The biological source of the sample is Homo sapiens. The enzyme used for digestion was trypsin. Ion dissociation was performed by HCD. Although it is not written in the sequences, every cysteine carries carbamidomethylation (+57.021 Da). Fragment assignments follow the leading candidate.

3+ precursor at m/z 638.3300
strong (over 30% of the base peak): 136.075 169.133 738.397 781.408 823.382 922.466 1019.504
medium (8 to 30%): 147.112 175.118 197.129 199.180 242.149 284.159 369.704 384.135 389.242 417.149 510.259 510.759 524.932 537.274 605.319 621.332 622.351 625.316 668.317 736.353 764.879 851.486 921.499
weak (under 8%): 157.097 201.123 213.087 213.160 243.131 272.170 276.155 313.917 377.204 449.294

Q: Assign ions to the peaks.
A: 147.112: y1; 157.097: b1; 169.133: internal PV-CO; 197.129: internal PV; 276.155: y2; 284.159: internal PVS; 384.135: internal DHM; 389.242: y3; 510.259: y9(2+); 510.759: y9(2+)+i; 537.274: b4; 605.319: y5; 668.317: b5; 736.353: y6; 781.408: b6; 823.382: y7; 922.466: y8; 1019.504: y9

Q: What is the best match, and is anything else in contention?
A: (carb)-LKDHMLIPVSMSELEK
Probability correct: 90%